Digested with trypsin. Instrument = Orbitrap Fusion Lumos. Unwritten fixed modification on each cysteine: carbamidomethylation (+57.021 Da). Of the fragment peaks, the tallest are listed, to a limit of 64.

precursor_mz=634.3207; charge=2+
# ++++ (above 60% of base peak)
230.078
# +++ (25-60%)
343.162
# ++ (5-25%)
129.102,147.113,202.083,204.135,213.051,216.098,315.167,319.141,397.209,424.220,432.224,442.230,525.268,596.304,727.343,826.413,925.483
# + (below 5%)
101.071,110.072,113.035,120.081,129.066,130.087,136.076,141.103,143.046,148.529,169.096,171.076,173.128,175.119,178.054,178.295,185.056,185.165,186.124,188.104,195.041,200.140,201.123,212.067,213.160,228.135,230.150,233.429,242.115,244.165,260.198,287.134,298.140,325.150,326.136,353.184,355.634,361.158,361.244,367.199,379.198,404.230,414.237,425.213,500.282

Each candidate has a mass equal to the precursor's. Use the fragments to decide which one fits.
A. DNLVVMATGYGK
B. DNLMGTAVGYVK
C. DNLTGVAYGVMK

It is A, DNLVVMATGYGK.

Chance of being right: 0.99
Explained peaks: y1 +K = 147.11, y2 +G = 204.14, y3 +Y = 367.20, y4 +G = 424.22, y5 +T = 525.27, y6 +A = 596.30, y7 +M = 727.34, y8 +V = 826.41, y9 +V = 925.48, b2 +DN = 230.08, b3 +L = 343.16, b4 +V = 442.23, y1-H2O = 129.10, y1-NH3 = 130.09, y2-H2O = 186.12, b2-H2O = 212.07, b2-NH3 = 213.05, b3-H2O = 325.15, b3-NH3 = 326.14, a2 = 202.08, a3 = 315.17, a4 = 414.24, internal-LV-CO = 185.17, internal-NL-CO = 200.14, internal-LV = 213.16, internal-NL = 228.14, Imm-Y = 136.08